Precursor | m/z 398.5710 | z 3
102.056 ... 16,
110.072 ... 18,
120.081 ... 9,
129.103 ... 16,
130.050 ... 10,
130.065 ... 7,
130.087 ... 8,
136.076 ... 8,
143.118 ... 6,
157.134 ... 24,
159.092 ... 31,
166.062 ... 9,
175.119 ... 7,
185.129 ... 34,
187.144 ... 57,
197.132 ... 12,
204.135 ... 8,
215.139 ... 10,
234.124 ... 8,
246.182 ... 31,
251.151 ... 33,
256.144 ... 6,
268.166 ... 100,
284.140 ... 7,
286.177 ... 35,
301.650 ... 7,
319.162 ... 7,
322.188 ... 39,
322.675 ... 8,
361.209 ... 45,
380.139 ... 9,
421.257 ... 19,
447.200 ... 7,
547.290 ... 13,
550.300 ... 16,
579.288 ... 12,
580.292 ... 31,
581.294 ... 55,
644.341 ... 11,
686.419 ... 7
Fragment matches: y1 175.119; y6 686.419; b6-H2O 547.290; Imm-E 102.056; Imm-H 110.072
Peptide call: LSGHLGEVLIR
How sure: 0.40
Close rivals: none of these - 0.60

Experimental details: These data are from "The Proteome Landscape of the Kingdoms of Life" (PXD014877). Sample conditions: organism: Gallus gallus; fraction: high-pH fraction 7. Enzyme used for proteolysis: trypsin. The peptide ions were fragmented by HCD; the mass spectrometer was Q Exactive.